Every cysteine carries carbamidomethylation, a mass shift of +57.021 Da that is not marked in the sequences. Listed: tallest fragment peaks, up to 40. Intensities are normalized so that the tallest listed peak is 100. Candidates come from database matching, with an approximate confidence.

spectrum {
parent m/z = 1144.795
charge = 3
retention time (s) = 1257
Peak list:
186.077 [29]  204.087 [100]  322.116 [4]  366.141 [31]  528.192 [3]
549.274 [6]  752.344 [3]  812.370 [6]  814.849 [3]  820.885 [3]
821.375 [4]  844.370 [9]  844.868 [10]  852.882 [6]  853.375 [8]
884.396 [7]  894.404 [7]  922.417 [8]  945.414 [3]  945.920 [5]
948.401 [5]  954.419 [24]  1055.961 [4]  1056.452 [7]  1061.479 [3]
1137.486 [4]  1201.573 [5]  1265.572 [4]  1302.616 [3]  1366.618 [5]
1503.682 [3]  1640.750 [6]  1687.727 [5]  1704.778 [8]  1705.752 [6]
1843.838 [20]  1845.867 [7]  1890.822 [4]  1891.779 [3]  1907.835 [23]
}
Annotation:
| m/z | ion |
|---|---|
| 549.274 | y4 |
| 948.401 | y7 |
| 1061.479 | y8 |
| 1265.572 | y10 |
| 1366.618 | y11 |
| 1503.682 | y12 |
| 752.344 | y12(2+) |
| 884.396 | y7-CH4SO |
| 1201.573 | y10-CH4SO |
| 1302.616 | y11-CH4SO |
| 322.116 | b3-NH3 |
| 186.077 | oxonium HexNAc-H2O |
| 204.087 | oxonium HexNAc |
| 366.141 | oxonium HexHexNAc |
| 528.192 | oxonium Hex2HexNAc |
| 852.882 | Y0(2+) |
| 954.419 | Y1(2+) |
| 1055.961 | Y2(2+) |
| 1907.835 | Y1 |
ID: SNHTGFLHM[+15.9949]DCEIK, glycosylated (about 1728 Da of glycan, composition uncertain) (prob. 90%)

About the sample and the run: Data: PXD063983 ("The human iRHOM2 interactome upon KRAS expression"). The sample was taken from Homo sapiens. Recorded for this sample: material: cells (anti-HA immunoprecipitate); genotype: HA-iRhom2 wild type; treatment: GFP control; medium: DMEM high glucose with 10% FBS; extract: anti-HA pull-down, on-bead tryptic digest. Protein cleavage by trypsin. Data were collected with HCD fragmentation on Q Exactive.